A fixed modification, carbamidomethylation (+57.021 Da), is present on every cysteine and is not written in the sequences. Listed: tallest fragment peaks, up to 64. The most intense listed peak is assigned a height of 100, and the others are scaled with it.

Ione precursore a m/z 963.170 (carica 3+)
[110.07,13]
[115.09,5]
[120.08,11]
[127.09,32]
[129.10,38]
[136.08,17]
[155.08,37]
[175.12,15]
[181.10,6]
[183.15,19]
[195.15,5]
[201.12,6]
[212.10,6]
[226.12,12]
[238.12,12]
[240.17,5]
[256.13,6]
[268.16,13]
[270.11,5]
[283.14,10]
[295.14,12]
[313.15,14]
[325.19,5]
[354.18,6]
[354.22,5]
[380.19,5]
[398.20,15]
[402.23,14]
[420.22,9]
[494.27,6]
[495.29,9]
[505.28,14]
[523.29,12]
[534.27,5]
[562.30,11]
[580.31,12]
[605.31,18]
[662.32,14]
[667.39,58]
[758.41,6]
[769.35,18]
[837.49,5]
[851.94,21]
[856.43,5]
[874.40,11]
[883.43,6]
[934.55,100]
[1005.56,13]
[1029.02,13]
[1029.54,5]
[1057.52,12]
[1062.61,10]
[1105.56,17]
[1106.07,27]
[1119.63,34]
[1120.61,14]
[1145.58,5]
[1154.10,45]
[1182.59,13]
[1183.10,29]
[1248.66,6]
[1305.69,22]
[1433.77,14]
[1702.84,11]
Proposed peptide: GPTGPIGPPGPAGQPGDKGEGGAPGLPGIAGPR picked at isotope +1 0.90
Modifications: none | Molecular formula: C126H200N38O40 | Calculated mass: 2885.4784 Da | Cleavages seen: 17 of 32 | Source protein: Collagen alpha-1(III) chain (COL3A1, P02461) | Protein positions: 762-794 | Protein's organism: Homo sapiens | Neutral mass: 2886.488 Da (M+1 peak) | Residues whose order the peaks leave open: G1-P2, P5-I6, P9-Q14, P15-D17, G25-L26, P27-P32
Fragment ions: {"127.09": "a2+", "155.08": "b2+", "175.12": "y1+", "226.12": "internal QP", "238.12": "b3-H2O+", "256.13": "b3+", "268.16": "internal GPI", "270.11": "internal PGD", "283.14": "internal GQP", "295.14": "b4-H2O+", "313.15": "b4+", "325.19": "internal GPIG", "354.18": "internal PAGQ", "380.19": "internal PGPAG", "398.20": "internal PGDK", "420.22": "internal PPGPA", "495.29": "a6+", "505.28": "b6-H2O+", "523.29": "b6+", "562.30": "b7-H2O+", "580.31": "b7+", "667.39": "y7+", "837.49": "y9+", "851.94": "y19++", "934.55": "y10+", "1005.56": "y11+", "1062.61": "y12+", "1105.56": "y25++", "1106.07": "y25++ isotope", "1119.63": "y13+", "1145.58": "y26-NH3++", "1154.10": "y26++", "1182.59": "y27++", "1183.10": "y27++ isotope", "1248.66": "y14+", "1305.69": "y15+", "1433.77": "y16+"}

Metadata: The sample is from Homo sapiens. Experimental condition: material: primary fibroblasts; treatment: untreated control; extract: nuclear protein fraction; method: LC-MS/MS Q Exactive, data-dependent, label-free. Proteins were digested with trypsin. Fragmentation method: HCD.